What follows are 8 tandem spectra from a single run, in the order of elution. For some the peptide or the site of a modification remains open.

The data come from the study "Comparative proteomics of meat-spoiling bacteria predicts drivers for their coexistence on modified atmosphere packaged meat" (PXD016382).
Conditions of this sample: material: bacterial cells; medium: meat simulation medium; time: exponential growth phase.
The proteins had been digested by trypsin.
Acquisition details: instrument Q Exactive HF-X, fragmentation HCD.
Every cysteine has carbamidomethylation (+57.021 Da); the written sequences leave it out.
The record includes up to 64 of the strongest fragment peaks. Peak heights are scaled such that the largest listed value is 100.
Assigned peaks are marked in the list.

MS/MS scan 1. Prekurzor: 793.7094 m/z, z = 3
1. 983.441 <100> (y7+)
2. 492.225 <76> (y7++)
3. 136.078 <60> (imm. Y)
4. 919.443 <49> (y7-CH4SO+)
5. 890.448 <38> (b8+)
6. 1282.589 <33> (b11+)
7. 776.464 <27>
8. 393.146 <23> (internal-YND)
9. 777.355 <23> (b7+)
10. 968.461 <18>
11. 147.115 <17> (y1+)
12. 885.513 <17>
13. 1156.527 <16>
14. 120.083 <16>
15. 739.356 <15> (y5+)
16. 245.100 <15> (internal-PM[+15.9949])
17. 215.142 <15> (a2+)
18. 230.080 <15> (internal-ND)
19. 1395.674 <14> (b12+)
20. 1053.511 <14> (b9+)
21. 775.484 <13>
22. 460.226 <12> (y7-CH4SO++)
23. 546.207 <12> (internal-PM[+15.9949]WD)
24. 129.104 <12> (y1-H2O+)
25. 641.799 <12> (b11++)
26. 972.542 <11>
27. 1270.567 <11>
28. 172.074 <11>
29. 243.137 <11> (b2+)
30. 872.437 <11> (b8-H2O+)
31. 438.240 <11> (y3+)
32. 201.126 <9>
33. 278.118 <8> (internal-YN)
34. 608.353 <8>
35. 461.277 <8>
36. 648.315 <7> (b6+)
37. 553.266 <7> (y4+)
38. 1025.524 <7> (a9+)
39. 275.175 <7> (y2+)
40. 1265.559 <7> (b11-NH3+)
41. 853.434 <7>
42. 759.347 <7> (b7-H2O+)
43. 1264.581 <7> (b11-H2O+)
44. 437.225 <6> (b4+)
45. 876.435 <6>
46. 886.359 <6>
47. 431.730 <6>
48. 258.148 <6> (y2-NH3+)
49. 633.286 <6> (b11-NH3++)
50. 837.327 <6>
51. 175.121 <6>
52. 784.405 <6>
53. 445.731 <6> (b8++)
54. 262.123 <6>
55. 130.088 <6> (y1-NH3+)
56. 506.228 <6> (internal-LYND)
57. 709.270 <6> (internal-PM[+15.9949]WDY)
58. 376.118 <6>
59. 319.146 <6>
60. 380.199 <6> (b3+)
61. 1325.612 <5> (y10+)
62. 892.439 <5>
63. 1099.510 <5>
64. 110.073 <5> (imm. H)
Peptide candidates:
* EIHGPNELYNDIPM[+15.9949]WDYQK as its M+1 isotope	tentative
* EIHGPNEIYNDIPM[+15.9949]WDYQK as its M+1 isotope	tentative

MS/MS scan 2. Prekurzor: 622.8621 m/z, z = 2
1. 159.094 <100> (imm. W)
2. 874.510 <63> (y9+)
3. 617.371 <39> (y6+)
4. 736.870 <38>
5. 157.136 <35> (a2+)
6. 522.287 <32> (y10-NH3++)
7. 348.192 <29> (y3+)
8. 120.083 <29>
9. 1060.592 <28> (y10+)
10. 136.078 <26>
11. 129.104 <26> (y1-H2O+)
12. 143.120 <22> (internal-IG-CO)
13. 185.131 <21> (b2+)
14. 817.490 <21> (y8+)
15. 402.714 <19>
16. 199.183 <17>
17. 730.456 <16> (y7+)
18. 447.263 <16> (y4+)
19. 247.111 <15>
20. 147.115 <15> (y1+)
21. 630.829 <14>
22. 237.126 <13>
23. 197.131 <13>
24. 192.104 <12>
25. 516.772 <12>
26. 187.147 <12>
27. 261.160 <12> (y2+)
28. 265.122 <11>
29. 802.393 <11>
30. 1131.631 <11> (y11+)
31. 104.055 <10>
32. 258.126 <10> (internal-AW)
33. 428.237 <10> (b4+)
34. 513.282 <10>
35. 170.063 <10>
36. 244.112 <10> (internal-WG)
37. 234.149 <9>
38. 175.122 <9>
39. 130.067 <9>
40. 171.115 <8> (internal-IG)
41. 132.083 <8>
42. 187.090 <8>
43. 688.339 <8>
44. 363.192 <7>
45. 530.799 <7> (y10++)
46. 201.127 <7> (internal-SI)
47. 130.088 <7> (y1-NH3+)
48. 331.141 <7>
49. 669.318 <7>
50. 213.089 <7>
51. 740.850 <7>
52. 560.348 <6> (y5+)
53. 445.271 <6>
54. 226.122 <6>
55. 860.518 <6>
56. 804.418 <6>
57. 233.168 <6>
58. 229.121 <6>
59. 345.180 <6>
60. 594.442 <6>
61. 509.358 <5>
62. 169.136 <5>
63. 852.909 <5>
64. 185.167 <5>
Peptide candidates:
* LAWGSIGLVSNK	tentative
* IAWGSIGLVSNK	tentative

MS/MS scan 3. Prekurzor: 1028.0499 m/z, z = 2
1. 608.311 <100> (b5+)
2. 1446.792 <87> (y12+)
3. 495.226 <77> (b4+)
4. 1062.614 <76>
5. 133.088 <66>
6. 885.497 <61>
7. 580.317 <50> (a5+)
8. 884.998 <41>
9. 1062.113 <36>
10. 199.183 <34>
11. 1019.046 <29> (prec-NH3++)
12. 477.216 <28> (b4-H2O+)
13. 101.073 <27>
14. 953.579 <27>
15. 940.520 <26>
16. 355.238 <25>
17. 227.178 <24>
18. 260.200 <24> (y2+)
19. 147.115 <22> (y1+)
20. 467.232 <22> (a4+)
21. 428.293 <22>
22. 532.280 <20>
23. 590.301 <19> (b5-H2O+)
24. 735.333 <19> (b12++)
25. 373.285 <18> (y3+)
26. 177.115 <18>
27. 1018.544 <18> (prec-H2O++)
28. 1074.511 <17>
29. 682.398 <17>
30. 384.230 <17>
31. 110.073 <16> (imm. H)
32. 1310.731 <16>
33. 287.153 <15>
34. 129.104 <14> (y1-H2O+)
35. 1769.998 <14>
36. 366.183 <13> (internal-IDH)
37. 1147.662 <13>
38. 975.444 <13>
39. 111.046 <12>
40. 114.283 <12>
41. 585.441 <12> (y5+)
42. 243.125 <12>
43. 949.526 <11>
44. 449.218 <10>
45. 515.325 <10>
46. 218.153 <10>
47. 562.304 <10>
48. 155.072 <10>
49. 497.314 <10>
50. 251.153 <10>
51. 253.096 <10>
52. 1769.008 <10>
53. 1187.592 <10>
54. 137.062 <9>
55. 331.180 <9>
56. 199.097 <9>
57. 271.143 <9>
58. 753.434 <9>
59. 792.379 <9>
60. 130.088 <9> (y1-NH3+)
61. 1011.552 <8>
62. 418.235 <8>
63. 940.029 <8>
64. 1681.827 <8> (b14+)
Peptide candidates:
* EIDHLPVYEEEDLVIIK as its M+1 isotope	good
Monoisotopic mass: 2053.0619 Da

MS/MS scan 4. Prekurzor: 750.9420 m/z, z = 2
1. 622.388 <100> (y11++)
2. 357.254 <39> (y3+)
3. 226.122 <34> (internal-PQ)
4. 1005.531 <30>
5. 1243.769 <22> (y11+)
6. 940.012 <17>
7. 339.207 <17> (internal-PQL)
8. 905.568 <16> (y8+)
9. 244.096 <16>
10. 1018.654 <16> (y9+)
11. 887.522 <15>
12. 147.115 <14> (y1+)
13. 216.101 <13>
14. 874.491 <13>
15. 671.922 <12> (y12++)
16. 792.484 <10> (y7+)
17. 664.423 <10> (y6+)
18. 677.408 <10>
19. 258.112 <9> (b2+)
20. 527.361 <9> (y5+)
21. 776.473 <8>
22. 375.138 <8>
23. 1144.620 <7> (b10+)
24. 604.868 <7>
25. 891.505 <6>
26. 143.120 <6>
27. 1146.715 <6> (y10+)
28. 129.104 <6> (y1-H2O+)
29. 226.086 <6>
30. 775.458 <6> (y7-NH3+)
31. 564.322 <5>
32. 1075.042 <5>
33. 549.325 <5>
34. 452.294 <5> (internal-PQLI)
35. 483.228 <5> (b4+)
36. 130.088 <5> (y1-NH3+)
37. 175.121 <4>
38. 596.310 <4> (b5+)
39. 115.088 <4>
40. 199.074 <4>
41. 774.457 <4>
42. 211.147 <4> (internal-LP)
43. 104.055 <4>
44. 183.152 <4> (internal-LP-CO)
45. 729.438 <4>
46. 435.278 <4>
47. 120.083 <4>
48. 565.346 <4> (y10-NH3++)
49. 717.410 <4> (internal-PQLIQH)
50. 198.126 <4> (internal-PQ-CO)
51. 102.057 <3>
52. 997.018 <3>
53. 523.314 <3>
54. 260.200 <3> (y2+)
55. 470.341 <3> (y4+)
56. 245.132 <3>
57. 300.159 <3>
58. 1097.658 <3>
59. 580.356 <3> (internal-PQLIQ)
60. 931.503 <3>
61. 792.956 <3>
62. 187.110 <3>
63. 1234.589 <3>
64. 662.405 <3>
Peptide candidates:
* [+43.0058]-DVPQLIQHGLPLK	good
Monoisotopic mass: 1499.8460 Da; Protein: Pyruvate dehydrogenase E1 component subunit alpha (pdhA, A0A2R8A0V9); Taxon: Carnobacterium divergens

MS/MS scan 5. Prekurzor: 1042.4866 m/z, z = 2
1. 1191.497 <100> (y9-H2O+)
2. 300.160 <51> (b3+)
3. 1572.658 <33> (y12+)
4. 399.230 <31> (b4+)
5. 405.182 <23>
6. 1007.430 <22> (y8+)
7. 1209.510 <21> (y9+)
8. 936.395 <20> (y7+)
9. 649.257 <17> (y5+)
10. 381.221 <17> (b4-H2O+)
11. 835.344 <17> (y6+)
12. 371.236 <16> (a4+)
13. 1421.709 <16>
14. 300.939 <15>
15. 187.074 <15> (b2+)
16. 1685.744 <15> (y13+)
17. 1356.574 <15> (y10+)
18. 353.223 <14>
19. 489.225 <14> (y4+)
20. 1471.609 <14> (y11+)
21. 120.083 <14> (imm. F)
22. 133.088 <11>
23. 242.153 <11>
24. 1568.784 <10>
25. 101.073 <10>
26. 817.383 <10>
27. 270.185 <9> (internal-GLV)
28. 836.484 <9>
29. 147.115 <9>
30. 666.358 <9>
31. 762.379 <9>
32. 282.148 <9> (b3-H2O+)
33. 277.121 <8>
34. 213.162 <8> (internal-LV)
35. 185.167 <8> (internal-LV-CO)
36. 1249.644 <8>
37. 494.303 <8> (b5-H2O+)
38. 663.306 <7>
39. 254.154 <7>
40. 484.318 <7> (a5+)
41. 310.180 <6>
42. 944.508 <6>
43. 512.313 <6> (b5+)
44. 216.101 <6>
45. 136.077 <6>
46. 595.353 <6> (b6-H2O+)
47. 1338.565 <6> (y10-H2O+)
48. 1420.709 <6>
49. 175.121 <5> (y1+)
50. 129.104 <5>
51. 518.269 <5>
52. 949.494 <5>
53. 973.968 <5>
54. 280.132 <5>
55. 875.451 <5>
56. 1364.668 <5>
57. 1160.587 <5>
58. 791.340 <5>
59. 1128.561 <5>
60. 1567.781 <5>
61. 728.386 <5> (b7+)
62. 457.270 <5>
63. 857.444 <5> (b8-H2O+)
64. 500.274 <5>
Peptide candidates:
* EGLVITDFW[+15.9949]ATWCGPCR	good
Monoisotopic mass: 2082.9292 Da

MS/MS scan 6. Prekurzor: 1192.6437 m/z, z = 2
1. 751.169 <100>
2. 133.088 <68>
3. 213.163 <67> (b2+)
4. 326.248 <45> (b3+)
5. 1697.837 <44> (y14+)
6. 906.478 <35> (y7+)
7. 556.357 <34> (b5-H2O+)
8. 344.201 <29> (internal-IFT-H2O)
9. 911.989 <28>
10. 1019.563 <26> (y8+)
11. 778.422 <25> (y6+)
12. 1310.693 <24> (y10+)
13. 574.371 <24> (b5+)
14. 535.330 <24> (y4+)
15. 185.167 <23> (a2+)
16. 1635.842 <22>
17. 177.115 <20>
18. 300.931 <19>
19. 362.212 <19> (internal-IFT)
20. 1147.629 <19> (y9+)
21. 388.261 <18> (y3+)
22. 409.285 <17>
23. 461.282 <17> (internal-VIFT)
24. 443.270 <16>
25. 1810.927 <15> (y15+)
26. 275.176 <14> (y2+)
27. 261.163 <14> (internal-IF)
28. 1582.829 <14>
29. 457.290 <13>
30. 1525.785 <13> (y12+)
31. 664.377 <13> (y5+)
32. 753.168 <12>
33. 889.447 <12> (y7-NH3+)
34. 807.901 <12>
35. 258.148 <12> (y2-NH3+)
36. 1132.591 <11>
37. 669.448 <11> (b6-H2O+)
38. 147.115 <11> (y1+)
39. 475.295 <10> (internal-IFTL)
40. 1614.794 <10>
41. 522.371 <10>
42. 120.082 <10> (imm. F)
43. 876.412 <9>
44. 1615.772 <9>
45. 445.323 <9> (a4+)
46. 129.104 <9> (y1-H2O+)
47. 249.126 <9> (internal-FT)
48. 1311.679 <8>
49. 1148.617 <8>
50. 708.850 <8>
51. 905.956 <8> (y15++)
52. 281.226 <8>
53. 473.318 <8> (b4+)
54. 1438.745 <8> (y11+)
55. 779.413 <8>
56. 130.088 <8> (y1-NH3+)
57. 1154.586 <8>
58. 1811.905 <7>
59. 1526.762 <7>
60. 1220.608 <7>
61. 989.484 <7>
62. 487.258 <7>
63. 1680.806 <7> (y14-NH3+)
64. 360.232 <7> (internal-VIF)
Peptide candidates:
* IVIFTLN[+0.9840]GSQYQIQNEFLQK	firm
Monoisotopic mass: 2383.2424 Da

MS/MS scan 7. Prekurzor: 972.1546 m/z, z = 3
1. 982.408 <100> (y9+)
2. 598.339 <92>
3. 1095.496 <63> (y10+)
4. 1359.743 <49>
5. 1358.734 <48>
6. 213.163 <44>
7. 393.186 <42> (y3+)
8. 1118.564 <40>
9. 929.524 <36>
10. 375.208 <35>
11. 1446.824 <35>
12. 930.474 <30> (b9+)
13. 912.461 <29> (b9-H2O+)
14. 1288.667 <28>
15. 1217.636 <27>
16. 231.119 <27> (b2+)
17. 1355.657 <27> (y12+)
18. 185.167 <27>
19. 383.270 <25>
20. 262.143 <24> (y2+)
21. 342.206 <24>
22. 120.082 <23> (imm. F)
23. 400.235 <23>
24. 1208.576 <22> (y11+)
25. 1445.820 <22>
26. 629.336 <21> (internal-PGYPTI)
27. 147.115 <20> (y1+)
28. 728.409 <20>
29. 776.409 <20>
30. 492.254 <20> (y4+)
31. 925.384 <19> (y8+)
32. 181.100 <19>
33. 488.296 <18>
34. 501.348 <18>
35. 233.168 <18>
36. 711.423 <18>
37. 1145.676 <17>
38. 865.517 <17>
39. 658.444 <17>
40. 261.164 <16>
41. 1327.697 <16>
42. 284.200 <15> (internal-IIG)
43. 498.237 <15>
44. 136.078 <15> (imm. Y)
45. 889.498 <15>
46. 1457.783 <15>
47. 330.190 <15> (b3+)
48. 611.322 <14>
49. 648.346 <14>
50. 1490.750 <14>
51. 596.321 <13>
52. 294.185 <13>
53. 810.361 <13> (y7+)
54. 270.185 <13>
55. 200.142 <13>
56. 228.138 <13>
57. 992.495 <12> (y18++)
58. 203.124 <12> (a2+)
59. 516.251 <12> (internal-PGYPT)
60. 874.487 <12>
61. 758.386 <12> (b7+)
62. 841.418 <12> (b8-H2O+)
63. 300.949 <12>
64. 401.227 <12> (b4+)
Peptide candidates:
* VMVAEDLTAPGYPTIFIIGDCSAVMDK as its M+1 isotope	firm
Monoisotopic mass: 2912.4010 Da

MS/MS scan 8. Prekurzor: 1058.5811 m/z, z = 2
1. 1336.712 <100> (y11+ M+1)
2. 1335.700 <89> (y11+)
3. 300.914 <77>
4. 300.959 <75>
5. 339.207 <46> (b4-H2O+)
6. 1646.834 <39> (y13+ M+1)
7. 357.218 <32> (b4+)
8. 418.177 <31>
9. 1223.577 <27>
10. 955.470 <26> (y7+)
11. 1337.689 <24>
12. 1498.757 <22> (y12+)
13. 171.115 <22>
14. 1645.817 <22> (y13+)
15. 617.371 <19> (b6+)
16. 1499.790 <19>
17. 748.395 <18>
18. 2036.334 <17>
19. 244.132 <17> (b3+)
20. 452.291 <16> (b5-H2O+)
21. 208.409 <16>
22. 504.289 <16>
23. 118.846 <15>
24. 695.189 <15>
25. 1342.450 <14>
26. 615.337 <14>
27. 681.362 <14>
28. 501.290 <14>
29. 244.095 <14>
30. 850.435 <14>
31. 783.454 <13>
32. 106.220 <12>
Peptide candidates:
* GVSLIFYPGIIFEQQEFK as its M+1 isotope	good
Monoisotopic mass: 2114.1088 Da